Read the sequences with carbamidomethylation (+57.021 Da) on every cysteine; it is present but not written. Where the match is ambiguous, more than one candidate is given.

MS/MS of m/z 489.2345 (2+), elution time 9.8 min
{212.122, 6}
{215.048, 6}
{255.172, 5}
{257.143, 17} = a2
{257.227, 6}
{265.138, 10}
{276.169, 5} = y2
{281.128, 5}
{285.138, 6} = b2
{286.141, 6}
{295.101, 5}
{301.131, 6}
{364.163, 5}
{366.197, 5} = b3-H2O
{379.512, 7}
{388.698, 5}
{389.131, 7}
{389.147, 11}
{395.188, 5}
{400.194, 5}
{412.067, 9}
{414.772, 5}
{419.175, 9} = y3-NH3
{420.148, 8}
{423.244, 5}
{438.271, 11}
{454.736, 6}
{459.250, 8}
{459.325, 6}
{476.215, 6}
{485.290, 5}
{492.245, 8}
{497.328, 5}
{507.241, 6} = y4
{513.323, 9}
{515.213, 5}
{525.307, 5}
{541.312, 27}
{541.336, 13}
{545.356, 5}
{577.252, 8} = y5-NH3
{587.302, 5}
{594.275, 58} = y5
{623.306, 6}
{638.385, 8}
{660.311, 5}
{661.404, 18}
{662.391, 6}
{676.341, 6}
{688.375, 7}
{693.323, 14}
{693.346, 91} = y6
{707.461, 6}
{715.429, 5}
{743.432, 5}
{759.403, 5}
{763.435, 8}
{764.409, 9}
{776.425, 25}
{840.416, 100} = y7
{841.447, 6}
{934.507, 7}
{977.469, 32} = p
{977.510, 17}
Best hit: HFVSACTR
Certainty: 99%
PTMs: only the fixed ones; Calculated mass: 976.4549 Da; Error: -0.4 ppm; Backbone bonds with an ion: 5 of 7; Order not fixed by the main ion series: A5-C6, T7-R8

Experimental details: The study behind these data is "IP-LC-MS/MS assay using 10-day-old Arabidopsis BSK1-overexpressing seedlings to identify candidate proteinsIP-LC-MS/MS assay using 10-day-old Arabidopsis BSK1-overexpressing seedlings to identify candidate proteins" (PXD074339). The sample was obtained from Arabidopsis thaliana. Recorded for this sample: material: seedlings; time: 10 days; extract: anti-GFP immunoprecipitation. Digestion of the proteins employed trypsin. Instrument: timsTOF Pro; fragmentation: CID.